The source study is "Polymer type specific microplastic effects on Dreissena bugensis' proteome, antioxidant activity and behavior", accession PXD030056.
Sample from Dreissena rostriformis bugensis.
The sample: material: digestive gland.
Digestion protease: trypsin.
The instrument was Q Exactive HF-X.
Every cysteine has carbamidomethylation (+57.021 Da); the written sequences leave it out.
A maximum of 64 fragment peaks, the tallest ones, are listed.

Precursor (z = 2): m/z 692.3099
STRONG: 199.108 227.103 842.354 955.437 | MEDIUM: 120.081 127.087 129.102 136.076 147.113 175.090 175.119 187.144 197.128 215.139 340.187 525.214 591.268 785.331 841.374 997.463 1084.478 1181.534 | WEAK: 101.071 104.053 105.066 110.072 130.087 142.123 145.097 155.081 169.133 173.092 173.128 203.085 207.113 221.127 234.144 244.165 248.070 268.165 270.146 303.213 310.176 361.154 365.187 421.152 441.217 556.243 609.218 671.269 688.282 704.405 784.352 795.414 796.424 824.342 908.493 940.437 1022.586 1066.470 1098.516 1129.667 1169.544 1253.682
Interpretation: AMPEIGPYCMSK
Assignment confidence: 0.99
Elemental formula: C59H94N14O18S3 | Theoretical neutral mass: 1382.6033 Da | Precursor error: +1.4 ppm | Explained intensity: 68% | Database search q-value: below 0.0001 | Source protein: Ketoreductase domain-containing protein (DPMN_145135, A0A9D4IX74) | Measured neutral mass: 1382.605 Da
Fragment assignments:
immonium M 104.05
int(GP-CO) 127.09
y_1-H2O 129.10
y_1-NH3 130.09
immonium Y 136.08
y_1 147.11
int(GP) 155.08
a_2 175.09
int(PE-CO) 199.11
b_2 203.09
int(PE) 227.10
y_2 234.14
int(IGP) 268.17
int(PEI) 340.19
y_3 365.19
int(PYC) 421.15
y_4 525.21
y_10(2+) 591.27
y_5 688.28
y_6 785.33
y_7-H2O 824.34
y_7 842.35
y_8 955.44
y_9-H2O 1066.47
y_9 1084.48
y_10 1181.53